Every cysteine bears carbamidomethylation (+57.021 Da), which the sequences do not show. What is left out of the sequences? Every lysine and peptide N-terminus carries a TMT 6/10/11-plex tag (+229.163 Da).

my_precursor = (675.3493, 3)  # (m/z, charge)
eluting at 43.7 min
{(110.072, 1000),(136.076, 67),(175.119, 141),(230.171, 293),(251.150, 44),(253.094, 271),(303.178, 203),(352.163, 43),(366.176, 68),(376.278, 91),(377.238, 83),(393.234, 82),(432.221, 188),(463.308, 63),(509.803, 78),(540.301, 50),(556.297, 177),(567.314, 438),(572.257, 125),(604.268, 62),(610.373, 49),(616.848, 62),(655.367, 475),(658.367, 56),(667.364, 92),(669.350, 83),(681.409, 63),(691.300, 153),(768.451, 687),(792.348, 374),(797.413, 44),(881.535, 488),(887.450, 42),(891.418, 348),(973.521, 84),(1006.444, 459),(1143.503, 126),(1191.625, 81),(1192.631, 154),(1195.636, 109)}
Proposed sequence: YYVLLHDVTSGDEQR
Estimated probability: 0.99
Other possibilities: none in contention
Chemical formula: C87[13C]4H139N22[15N]O29 | Monoisotopic mass: 2023.0214 Da | Precursor error: +2.3 ppm | Intensity explained: 87% | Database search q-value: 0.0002 | From protein: Trafficking protein particle complex subunit 8 (Trappc8, F1M9W9) | Protein positions: 192-206 | Protein's organism: Rattus norvegicus | Observed mass: 2023.026 Da
Interpreted peaks:
110.072: imm(H)
136.076: imm(Y)
175.119: y1
230.171: whole tag
251.150: internal LH
253.094: internal HD
303.178: y2
352.163: internal HDV
366.176: internal LHD
393.234: b1
432.221: y3
509.803: b6++
556.297: b2
567.314: b7++
572.257: y10++
604.268: y5
616.848: b8++
655.367: b3
658.367: b9-H2O++
669.350: precursor-H2O+++
691.300: y6
768.451: b4
792.348: y7
881.535: b5
891.418: y8
1006.444: y9
1143.503: y10

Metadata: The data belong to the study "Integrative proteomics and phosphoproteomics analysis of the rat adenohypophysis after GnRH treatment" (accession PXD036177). In terms of species, the sample is from Rattus norvegicus. Conditions of this sample: material: adenohypophysis; multiplexed conditions: negative control and GnRH (gonadorelin) treated. Digestion: trypsin. Note that the data were acquired on Q Exactive HF with HCD fragmentation.